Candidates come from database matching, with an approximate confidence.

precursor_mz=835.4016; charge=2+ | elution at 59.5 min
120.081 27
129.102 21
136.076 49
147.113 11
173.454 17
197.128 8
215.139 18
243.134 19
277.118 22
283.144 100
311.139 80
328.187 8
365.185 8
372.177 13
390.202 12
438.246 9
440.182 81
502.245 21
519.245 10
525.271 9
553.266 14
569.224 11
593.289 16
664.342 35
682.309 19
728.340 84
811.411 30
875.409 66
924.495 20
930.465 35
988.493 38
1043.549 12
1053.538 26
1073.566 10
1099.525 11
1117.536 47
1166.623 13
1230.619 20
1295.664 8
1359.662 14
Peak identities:
147.113,y1+ +K
365.185,y3+ +AM(ox)
502.245,y4+ +H
728.340,y6+ +PE
875.409,y7+ +F
988.493,y8+ +I
1117.536,y9+ +E
1230.619,y10+ +I
1359.662,y11+ +E
311.139,b2+ +YF
440.182,b3+ +E
553.266,b4+ +I
682.309,b5+ +E
129.102,y1-H2O+
277.118,y2-NH3+
438.246,y4-CH4SO+
664.342,y6-CH4SO+
811.411,y7-CH4SO+
924.495,y8-CH4SO+
1053.538,y9-CH4SO+
1099.525,y9-H2O+
1166.623,y10-CH4SO+
1295.664,y11-CH4SO+
283.144,a2+
525.271,a4+
215.139,int EI-CO
243.134,int EI
372.177,int EIE
390.202,int FEI
519.245,int FEIE
120.081,F immonium
136.076,Y immonium
Proposed sequence: YFEIEIFPEHAM(ox)K
Confidence in the match: 0.99
Modified residues: oxidation on M12
Elemental formula: C79H112N16O22S
Bond coverage: 9 of 12
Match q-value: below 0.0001
Protein: Hydrogenase 4 accessory protein (hyfJ, A0AA86APS7)
Protein's organism: Sulfurospirillum multivorans
Precursor neutral mass: 1668.789 Da

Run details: Species listed for the study: Sulfurospirillum multivorans and Sulfurospirillum cavolei NBRC 109482. Sample conditions: material: cells; extract: crude extract, short SDS gel cleanup. Enzymatic digestion was performed using trypsin. Spectra were acquired by HCD fragmentation; the instrument was Orbitrap Fusion.